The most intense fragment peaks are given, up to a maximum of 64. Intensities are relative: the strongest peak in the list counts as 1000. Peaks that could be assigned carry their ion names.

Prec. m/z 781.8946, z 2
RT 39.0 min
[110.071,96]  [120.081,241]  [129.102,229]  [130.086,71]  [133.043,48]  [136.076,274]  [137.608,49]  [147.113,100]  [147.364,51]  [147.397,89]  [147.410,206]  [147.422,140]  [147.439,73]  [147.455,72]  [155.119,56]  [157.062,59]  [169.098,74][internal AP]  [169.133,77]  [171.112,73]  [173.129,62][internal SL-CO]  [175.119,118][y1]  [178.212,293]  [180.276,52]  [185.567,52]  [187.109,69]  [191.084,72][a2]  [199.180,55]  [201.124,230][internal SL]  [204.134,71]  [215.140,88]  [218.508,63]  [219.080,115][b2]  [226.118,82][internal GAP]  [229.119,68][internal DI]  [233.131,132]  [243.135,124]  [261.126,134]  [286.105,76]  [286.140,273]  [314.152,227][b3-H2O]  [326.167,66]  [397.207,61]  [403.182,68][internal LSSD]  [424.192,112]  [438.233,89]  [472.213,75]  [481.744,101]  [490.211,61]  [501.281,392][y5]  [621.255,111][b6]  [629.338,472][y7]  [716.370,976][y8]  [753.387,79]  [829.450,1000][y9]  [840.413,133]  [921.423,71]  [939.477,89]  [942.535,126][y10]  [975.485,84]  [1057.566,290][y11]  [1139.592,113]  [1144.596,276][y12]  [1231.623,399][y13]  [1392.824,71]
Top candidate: MSLSSDILSGAPTAGR
Posterior probability: 0.99
Mods: none
Molecular formula: C64H111N19O24S
Intensity explained: 52%
Bonds covered: 10 of 15
Observed mass: 1561.775 Da
Cleavage: one end was not made by the enzyme

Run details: The sample: run type: standard; material: synthetic tryptic peptide pool. MS/MS on Orbitrap Fusion ETD, fragmentation by HCD. No biological sample was used; the peptides were synthesised.